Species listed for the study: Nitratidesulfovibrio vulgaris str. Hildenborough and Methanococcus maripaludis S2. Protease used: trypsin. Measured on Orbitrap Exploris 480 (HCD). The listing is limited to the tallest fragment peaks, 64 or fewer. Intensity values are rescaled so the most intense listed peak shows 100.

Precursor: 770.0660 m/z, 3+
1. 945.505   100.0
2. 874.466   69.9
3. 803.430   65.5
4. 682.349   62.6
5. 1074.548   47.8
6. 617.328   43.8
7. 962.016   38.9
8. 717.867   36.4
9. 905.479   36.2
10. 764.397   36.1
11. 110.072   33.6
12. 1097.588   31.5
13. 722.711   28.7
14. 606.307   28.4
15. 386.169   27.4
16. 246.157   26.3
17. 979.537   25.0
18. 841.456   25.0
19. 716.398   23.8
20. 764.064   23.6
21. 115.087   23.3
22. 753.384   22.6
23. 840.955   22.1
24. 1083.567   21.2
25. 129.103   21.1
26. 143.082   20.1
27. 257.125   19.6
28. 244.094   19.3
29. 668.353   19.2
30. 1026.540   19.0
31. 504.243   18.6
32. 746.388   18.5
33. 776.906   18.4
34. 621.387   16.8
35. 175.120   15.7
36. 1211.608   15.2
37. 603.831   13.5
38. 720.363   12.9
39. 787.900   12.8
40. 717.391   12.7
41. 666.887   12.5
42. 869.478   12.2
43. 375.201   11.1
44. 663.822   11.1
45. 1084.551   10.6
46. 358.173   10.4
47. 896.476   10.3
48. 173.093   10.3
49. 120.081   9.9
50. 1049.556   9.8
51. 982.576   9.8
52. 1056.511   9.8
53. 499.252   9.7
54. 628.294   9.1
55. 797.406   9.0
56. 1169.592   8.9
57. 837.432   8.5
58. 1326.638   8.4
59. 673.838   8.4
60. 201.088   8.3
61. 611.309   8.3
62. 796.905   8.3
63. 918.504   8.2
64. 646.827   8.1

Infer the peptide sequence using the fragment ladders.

In neutral form, the 3+ precursor at m/z 770.0660 has a mass of 2307.176 Da.

y ions read from the C-terminal end; the starting point is water plus a proton (19.018):
y1 175.120: +156.102 = R
y2 246.157: +71.037 = A
y3 375.201: +129.044 = E
y4 504.243: +129.042 = E
y5 617.328: +113.085 = L/I
y6 716.398: +99.070 = V
y7 803.430: +87.032 = S
y8 874.466: +71.036 = A
y9 945.505: +71.039 = A
y10 1074.548: +129.043 = E
y11 1211.608: +137.060 = H
y12 1326.638: +115.030 = D
The gap from the last y ion to the whole peptide (MH+) is 981.55, which corresponds to an unread stretch

Beginning at a proton (1.007), read the b ions from the N-terminus:
b2 143.082: +142.075 = a mass that would fit A + A
b3 257.125: +114.043 = N
b4 386.169: +129.044 = E
b5 499.252: +113.083 = L/I
b6 628.294: +129.042 = E
b8 869.478: +241.184 = perhaps K + L/I (order unknown)
b10 1097.588: +228.110 = perhaps D + L/I, or E + V, or M + P (order unknown)

The complement of y 1326.638 lies 113.07 from b 869.478: L/I

Combined: <142.075>NELE<241.184>LDHEAASVLEEAR. These steps give only the mass of each gap. I and L are not distinguished.

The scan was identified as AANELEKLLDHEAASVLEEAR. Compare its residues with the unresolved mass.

AA weighs 142.074, for the gap of 142.075.
KL weighs 241.179, for the gap of 241.184.
The peptide's calculated mass is 2307.171 Da.

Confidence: high
What each peak is: 175.120: y1, 246.157: y2, 375.201: y3, 504.243: y4, 617.328: y5, 716.398: y6, 803.430: y7, 874.466: y8, 945.505: y9, 1074.548: y10, 1211.608: y11, 606.307: y11^2+, 1326.638: y12, 663.822: y12^2+, 720.363: y13^2+, 776.906: y14^2+, 840.955: y15^2+, 905.479: y16^2+, 962.016: y17^2+, 1026.540: y18^2+, 1083.567: y19^2+, 722.711: y19^3+, 746.388: y20^3+, 143.082: b2, 257.125: b3, 386.169: b4, 499.252: b5, 628.294: b6, 869.478: b8, 1097.588: b10, 682.349: b12^2+, 717.867: b13^2+, 753.384: b14^2+, 796.905: b15^2+, 358.173: y3-NH3, 896.476: y16-H2O^2+, 673.838: b12-NH3^2+, 787.900: b15-H2O^2+, 837.432: b16-H2O^2+, 115.087: a2, 764.064: precursor-H2O^3+, 764.397: precursor-NH3^3+, 173.093: EA-CO internal, 201.088: EA internal, 244.094: NE internal, 110.072: Imm-H, 797.406: b15^2+ iso1, 841.456: y15^2+ iso1